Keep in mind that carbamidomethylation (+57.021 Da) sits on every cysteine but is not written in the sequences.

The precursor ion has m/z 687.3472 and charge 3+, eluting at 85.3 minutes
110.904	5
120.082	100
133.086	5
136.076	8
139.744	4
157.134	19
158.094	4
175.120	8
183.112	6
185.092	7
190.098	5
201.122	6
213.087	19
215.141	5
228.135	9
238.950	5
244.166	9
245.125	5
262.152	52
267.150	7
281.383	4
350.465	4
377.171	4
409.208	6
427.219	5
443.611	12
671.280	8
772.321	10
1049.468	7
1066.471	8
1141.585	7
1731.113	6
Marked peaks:
* 120.082 = immonium F
* 136.076 = immonium Y
* 158.094 = y1-NH3
* 175.120 = y1
* 185.092 = int. PD-CO
* 213.087 = int. PD
* 215.141 = int. LT
* 228.135 = b2
* 245.125 = y2-NH3
* 262.152 = y2
* 427.219 = int. PDLT
* 671.280 = y5
* 772.321 = y6
* 1066.471 = y8
Peptide call: LNPDLTIGGIFFTMYDSR
Probability: 90%
Could also be: none close
Calculated mass: 2059.0085 Da
Mass error: +5.5 ppm
Explained intensity: 67%
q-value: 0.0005
Residues whose order the peaks leave open: L1-N2, P3-I10, M14-D16

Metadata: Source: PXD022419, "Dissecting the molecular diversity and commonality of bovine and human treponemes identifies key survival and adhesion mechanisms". Conditions of this sample: material: cell pellet. The proteins had been digested by trypsin. MS/MS acquired on Q Exactive.